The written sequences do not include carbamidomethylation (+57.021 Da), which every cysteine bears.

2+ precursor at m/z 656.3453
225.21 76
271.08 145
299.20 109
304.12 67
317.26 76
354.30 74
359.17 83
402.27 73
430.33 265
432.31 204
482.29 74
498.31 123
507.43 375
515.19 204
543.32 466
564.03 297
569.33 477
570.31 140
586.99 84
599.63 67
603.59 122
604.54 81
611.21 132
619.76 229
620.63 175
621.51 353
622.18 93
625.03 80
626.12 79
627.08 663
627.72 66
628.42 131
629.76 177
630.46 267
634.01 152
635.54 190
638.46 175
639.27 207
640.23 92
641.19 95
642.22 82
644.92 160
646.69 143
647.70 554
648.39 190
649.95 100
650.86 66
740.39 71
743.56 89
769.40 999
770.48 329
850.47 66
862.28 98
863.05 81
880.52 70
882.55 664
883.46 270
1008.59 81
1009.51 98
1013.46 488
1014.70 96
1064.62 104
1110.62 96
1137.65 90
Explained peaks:
304.12: y2
432.31: y3
569.33: y4
769.40: y6
882.55: y7
1013.46: y8
507.43: y8(2+)
564.03: y9(2+)
599.63: y10(2+)
299.20: b4
430.33: b5
543.32: b6
743.56: b8
880.52: b9
1008.59: b10
1137.65: b11
638.46: b7-H2O
402.27: a5
647.70: parent-H2O(2+)
570.31: y4 isotope
770.48: y6 isotope
883.46: y7 isotope
Best match: GGAIMIISHQER
Chance of being right: 99%
Alternatives: n/a
Mods: none
Chemical formula: C55H94N18O17S
Calculated monoisotopic mass: 1310.6765 Da
Mass error: -0.3 ppm
Intensity explained: 52%
Cleavages seen: 9 of 11
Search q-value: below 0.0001
Measured neutral mass: 1310.676 Da
Residues the ladder does not order: I7-S8

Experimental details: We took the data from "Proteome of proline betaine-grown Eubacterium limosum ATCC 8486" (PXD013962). The analysed material came from Eubacterium limosum. Digestion was done with trypsin. For these measurements the instrument was Orbitrap Fusion. Fragment masses are of low resolution, good to about 0.5 m/z.